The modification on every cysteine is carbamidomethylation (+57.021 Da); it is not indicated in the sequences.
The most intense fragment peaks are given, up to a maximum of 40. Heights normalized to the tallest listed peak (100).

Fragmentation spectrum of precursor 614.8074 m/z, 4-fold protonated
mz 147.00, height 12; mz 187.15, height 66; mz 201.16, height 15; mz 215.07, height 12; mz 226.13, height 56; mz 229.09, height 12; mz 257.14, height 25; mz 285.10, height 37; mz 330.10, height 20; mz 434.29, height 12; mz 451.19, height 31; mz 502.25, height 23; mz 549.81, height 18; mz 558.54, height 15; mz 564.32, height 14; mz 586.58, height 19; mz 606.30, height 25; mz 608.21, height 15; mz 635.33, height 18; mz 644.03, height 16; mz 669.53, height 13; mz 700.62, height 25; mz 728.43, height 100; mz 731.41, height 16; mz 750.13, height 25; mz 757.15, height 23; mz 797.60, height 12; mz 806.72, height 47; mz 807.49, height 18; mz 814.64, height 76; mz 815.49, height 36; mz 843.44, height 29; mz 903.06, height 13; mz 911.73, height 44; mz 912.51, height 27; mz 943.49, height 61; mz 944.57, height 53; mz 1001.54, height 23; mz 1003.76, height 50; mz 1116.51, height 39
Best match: PQPQPSPLLSTHHTQEEDISSK
How sure: 90%
Precursor mass error: +1.0 ppm
Explained intensity: 30%
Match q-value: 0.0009
From protein: DNA excision repair protein ERCC-6-like (ERCC6L, Q2NKX8)
Location: 750-771
Measured neutral mass: 2455.200 Da
Residues whose order the peaks leave open: P1-Q2, P3-Q4, P5-S6, P7-L8, S10-D18, I19-S21
Fragment matches:
147.00,y1+
434.29,y4+
750.13,y13++
806.72,y14++
911.73,y16++
608.21,y16+++
1003.76,y18++
1116.51,y20++
226.13,b2+
451.19,b4+
635.33,b6+
797.60,y14-H2O++

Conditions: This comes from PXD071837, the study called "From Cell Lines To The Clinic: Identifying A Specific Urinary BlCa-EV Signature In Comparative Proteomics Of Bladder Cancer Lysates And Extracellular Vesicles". The analysed material came from Homo sapiens. Peptides were generated by digestion with trypsin. MS2 spectra: HCD, acquired on Orbitrap Eclipse. Expect fragment mass errors of up to 0.5 m/z.